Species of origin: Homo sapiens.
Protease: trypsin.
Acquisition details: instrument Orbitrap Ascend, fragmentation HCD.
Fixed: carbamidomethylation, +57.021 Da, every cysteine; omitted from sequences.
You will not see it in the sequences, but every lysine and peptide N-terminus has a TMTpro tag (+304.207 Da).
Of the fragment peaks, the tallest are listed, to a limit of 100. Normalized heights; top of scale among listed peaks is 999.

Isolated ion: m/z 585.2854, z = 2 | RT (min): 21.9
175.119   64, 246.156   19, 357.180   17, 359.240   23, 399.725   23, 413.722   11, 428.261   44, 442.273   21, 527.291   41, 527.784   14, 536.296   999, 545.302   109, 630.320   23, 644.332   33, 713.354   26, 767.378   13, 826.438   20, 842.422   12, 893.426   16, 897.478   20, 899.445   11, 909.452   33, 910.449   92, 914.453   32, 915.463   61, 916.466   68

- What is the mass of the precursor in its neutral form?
  Take the m/z, subtract 1.00728, multiply what remains by 2, and you get 1168.556 Da.

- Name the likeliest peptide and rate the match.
  HSDS(ph)IAR - 98%

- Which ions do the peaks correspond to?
    175.119 y(1)
  246.156 y(2)
  359.240 y(3)
  442.273 b(1)
  644.332 b(3)
  428.261 y(4)-H3PO4
  630.320 y(6)-H3PO4
  713.354 b(4)-H3PO4
  357.180 b(4)-H3PO4^2
  826.438 b(5)-H3PO4
  413.722 b(5)-H3PO4^2
  897.478 b(6)-H3PO4
  536.296 precursor-H3PO4^2

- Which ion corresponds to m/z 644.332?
  Ion: b(3). m/z: 644.332. Corresponds to the first 3 residues (HSD), charge 1+.